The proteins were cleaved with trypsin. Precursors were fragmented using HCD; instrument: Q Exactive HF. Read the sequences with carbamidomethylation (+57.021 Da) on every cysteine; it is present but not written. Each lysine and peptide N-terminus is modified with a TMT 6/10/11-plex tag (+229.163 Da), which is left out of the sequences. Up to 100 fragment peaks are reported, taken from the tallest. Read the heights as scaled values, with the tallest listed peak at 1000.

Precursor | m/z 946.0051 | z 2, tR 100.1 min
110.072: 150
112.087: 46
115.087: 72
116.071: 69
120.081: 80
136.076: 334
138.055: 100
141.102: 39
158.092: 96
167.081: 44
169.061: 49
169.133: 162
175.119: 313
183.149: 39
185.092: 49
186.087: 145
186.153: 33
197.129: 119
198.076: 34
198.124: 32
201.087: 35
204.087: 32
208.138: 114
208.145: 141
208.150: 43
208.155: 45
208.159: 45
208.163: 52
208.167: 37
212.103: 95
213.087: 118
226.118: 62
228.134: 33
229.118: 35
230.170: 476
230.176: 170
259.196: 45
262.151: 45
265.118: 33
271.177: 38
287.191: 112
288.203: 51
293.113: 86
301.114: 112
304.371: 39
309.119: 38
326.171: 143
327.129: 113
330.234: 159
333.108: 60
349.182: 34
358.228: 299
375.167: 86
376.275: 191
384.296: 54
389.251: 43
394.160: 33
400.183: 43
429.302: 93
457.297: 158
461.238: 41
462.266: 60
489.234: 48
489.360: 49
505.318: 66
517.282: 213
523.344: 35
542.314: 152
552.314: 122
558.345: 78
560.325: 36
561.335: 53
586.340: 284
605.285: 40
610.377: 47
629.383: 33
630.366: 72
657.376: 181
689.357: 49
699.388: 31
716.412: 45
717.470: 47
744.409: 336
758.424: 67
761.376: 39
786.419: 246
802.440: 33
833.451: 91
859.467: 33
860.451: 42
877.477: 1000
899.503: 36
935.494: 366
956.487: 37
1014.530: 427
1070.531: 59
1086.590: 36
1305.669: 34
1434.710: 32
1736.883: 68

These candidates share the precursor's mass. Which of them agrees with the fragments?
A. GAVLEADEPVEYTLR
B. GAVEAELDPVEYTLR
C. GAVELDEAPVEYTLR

Option: B; peptide: GAVEAELDPVEYTLR.

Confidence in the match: near certain, 99%
Fragment matches: imm(R-NH3) (112.087) | imm(Y) (136.076) | y1-NH3 (158.092) | internal-PV-CO (169.133) | y1 (175.119) | internal-DP-CO (185.092) | internal-PV (197.129) | internal-EA (201.087) | internal-DP (213.087) | internal-VE (229.118) | cleaved tag (230.170) | a1 (259.196) | internal-YT (265.118) | y2-NH3 (271.177) | b1 (287.191) | y2 (288.203) | internal-EY (293.113) | internal-LDP (326.171) | a2 (330.234) | b2 (358.228) | y3 (389.251) | internal-EYT (394.160) | a3 (429.302) | b3 (457.297) | internal-PVEY (489.234) | y4 (552.314) | a4 (558.345) | b4 (586.340) | a5 (629.383) | b5 (657.376) | a6 (758.424) | b6 (786.419) | y7-H2O (859.467) | y7-NH3 (860.451) | y7 (877.477) | b7 (899.503) | b8 (1014.530) | y11 (1305.669) | y12 (1434.710)